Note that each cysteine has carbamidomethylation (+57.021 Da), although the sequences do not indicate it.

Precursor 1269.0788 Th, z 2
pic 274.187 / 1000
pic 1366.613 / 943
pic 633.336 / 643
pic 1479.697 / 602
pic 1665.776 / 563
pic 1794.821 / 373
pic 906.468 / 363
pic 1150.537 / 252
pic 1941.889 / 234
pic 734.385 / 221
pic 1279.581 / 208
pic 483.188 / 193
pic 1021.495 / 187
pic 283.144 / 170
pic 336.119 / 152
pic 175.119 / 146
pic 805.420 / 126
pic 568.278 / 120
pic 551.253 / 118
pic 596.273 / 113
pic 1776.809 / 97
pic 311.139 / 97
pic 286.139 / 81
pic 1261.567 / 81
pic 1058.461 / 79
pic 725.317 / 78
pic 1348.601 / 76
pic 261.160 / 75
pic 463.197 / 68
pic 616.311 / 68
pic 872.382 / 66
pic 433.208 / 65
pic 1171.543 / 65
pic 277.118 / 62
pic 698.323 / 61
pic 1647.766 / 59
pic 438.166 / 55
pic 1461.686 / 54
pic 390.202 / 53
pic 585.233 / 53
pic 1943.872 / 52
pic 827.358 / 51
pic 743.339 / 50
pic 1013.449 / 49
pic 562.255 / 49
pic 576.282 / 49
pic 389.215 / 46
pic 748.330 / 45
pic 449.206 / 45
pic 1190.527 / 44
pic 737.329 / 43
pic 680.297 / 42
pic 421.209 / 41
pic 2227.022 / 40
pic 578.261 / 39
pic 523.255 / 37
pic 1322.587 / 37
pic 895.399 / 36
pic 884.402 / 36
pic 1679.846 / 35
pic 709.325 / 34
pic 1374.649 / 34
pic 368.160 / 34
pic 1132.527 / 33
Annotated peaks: 175.12 is y(1), 261.16 is LF internal, 274.19 is y(2), 277.12 is FE internal, 283.14 is a(2), 286.14 is GDL internal, 311.14 is b(2), 336.12 is YGD internal, 368.16 is b(3), 389.22 is y(3), 390.20 is LFE internal, 433.21 is GDLF internal, 449.21 is YGDL internal, 463.20 is FEW internal, 483.19 is b(4), 568.28 is a(5), 576.28 is LFEW internal, 578.26 is b(5)-H2O, 596.27 is b(5), 616.31 is y(5)-NH3, 633.34 is y(5), 734.39 is y(6), 743.34 is b(6), 805.42 is y(7), 872.38 is b(7), 906.47 is y(8), 1021.50 is y(9), 1058.46 is b(8), 1132.53 is y(10)-H2O, 1150.54 is y(10), 1171.54 is b(9), 1261.57 is y(11)-H2O, 1279.58 is y(11), 1348.60 is y(12)-H2O, 1366.61 is y(12), 1461.69 is y(13)-H2O, 1479.70 is y(13), 1647.77 is y(14)-H2O, 1665.78 is y(14), 1776.81 is y(15)-H2O, 1794.82 is y(15), 1941.89 is y(16), 2227.02 is y(19)
Peptide: FYGDLFEWLSEEDTATPFDVR
How sure: high
Not ruled out: nothing close
Modifications: none; Molecular formula: C118H161N25O38; Mass error: -0.2 ppm; Bond coverage: 18 of 20; Order not fixed by the main ion series: F1-Y2, P17-F18

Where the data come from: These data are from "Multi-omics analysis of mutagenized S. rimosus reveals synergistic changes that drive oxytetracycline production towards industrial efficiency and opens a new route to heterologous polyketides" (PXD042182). The material is from Streptomyces rimosus subsp. rimosus. Recorded for this sample: material: cells. The proteins were cleaved with trypsin. Instrument used: Q Exactive HF. Multiply charged fragments may be listed at their singly charged m/z, since the data were charge-deconvoluted.